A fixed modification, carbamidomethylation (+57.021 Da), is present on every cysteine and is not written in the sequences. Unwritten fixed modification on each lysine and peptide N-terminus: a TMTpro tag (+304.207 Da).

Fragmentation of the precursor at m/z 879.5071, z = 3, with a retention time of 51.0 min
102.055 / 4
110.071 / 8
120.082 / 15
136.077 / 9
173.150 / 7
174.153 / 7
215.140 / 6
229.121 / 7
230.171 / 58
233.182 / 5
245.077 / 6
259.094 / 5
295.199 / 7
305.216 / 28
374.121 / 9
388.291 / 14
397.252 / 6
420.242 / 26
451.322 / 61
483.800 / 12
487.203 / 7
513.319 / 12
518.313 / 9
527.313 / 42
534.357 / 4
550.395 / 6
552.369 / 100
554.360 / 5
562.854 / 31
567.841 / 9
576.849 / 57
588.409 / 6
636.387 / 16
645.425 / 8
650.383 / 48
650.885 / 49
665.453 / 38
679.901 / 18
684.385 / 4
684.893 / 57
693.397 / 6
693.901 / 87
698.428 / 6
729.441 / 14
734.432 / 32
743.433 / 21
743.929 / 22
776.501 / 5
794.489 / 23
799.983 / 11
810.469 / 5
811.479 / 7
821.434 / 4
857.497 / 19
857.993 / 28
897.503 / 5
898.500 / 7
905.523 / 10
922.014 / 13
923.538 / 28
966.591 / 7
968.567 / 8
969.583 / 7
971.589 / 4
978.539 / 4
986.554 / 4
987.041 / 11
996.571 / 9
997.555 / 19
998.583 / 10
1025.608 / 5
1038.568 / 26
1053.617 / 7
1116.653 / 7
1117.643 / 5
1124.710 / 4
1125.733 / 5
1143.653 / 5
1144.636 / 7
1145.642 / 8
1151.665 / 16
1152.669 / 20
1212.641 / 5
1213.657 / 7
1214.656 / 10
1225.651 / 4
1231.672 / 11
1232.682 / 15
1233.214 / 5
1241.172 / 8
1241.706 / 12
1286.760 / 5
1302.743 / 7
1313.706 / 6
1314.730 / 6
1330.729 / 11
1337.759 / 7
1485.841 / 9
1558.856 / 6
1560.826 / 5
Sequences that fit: {"DKNSVFSVLDEEITK": "99%"}
PTMs: only the fixed ones; Monoisotopic mass: 2635.4890 Da; Backbone bonds with an ion: 13 of 14; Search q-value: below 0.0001; Measured neutral mass: 2635.499 Da; Order taken from the database: K2-N3
Peak identities: 102.055 [imm(E)], 120.082 [imm(F)], 215.140 [int(IT)], 229.121 [int(LD)], 245.077 [int(DE)], 259.094 [int(EE)], 305.216 [intact tag], 374.121 [int(DEE)], 420.242 [b1], 451.322 [y1], 483.800 [b3++], 487.203 [int(LDEE)], 518.313 [b4-H2O++], 527.313 [b4++], 534.357 [y2-H2O], 552.369 [y2], 567.841 [b5-H2O++], 576.849 [b5++], 650.383 [b6++], 650.885 [b6++ iso1], 665.453 [y3], 684.893 [b7-H2O++], 693.901 [b7++], 734.432 [b8-H2O++], 743.433 [b8++], 743.929 [b8++ iso1], 794.489 [y4], 799.983 [b9++], 857.497 [b10++], 857.993 [b10++ iso1], 905.523 [y5-H2O], 922.014 [b11++], 923.538 [y5], 966.591 [b3], 1038.568 [y6], 1053.617 [b4], 1151.665 [y7], 1152.669 [y7 iso1], 1337.759 [y9]

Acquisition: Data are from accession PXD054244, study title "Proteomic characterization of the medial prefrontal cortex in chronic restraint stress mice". Taxonomy: Mus musculus. Experimental condition: material: medial prefrontal cortex. Cleavage enzyme: trypsin. Run on Orbitrap Fusion Lumos.